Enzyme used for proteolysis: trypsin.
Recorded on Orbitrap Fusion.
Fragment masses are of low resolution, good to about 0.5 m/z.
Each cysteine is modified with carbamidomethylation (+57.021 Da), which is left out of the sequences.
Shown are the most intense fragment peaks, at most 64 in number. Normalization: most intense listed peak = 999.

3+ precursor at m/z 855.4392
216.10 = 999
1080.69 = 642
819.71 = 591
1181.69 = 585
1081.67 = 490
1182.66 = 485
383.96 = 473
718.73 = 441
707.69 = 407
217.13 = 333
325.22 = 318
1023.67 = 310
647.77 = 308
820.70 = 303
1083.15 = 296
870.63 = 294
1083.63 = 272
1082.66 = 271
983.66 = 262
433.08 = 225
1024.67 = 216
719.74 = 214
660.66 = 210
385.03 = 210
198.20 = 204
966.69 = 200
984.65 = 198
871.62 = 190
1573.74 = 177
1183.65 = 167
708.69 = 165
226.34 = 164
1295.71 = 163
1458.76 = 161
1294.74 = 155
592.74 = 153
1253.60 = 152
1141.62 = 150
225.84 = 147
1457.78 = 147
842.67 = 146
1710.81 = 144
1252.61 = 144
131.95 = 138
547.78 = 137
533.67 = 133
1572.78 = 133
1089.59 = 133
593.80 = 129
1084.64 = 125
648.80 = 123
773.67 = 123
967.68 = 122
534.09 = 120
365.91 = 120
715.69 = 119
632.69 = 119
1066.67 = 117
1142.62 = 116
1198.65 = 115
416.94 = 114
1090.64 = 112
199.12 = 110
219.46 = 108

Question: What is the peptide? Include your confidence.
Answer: {"EIGTPIIMHDYLTGGFTANTTLAK": "99%"}

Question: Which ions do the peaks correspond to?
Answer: [(533.67, "y_5+"), (718.73, "y_7+"), (819.71, "y_8+"), (966.69, "y_9+"), (1023.67, "y_10+"), (1080.69, "y_11+"), (1181.69, "y_12+"), (1294.74, "y_13+"), (1457.78, "y_14+"), (1572.78, "y_15+"), (1089.59, "b_10-H2O+"), (647.77, "y_6+ or y_13++"), (719.74, "y_7+ isotope"), (820.70, "y_8+ isotope"), (967.68, "y_9+ isotope"), (1024.67, "y_10+ isotope"), (1081.67, "y_11+ isotope"), (1090.64, "b_10-H2O+ isotope"), (1182.66, "y_12+ isotope"), (1458.76, "y_14+ isotope")]